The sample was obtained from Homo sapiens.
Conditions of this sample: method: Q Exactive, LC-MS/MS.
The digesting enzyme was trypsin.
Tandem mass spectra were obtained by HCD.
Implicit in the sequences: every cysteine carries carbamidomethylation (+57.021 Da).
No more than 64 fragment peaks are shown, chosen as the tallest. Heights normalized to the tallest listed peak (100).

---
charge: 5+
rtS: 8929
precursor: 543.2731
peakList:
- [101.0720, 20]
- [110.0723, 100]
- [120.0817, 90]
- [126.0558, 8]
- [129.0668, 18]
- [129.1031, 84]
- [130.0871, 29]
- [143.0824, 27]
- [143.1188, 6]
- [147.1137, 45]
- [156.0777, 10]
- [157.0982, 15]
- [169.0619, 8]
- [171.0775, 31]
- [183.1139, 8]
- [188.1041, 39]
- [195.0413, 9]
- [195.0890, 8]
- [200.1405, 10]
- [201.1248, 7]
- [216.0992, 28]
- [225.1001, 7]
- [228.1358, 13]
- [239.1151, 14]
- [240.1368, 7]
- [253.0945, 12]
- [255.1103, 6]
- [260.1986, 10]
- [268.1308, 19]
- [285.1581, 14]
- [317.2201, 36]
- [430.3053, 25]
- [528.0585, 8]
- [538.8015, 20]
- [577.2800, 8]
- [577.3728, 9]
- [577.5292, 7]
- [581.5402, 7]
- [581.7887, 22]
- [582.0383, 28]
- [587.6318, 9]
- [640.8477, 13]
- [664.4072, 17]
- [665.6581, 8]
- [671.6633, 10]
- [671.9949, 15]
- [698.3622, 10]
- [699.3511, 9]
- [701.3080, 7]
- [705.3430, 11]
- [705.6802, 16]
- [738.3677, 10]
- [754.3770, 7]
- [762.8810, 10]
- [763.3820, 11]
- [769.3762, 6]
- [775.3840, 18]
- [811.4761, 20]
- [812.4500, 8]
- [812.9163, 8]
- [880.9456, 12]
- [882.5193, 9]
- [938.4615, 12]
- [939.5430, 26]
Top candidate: NTGVQVTHN[Deamidated]HVEDGFHGAFSFLGLK
Confidence: high
Competing matches: NTGVQ[Deamidated]VTHNHVEDGFHGAFSFLGLK - very low
Theoretical neutral mass: 2711.3092 Da
Error: +7.3 ppm
Intensity explained: 76%
Bond coverage: 19 of 24
From protein: Arylacetamide deacetylase (AADAC, P22760)
Stretches of unproven order: N1-T2, G3-Q5, H10-V11, G14-F15
Fragment ions under the best match: 101.07 Imm-Q; 110.07 Imm-H; 120.08 Imm-F; 129.07 int(GA); 129.10 y1-H2O; 130.09 y1-NH3; 147.11 y1; 157.10 int(GV); 183.11 int(VT-H2O); 188.10 a2; 195.09 int(HG); 200.14 int(VQ-CO); 201.12 int(VT); 216.10 b2; 225.10 int(HN[Deamidated]-CO); 228.14 int(VQ); 239.12 int(TH); 253.09 int(HN[Deamidated]); 255.11 b3-H2O; 260.20 y2; 285.16 int(GVQ); 317.22 y3; 430.31 y4; 538.80 y10^2; 577.37 y5; 587.63 y16^3; 640.85 y12^2; 664.41 y6; 671.66 y18^3; 671.99 y18^3 iso1; 698.36 y13^2; 705.34 y19^3; 705.68 y19^3 iso1; 738.37 y20^3; 762.88 y14^2; 763.38 y14^2 iso1; 811.48 y7; 880.95 y16^2; 882.52 y8; 938.46 y17^2; 939.54 y9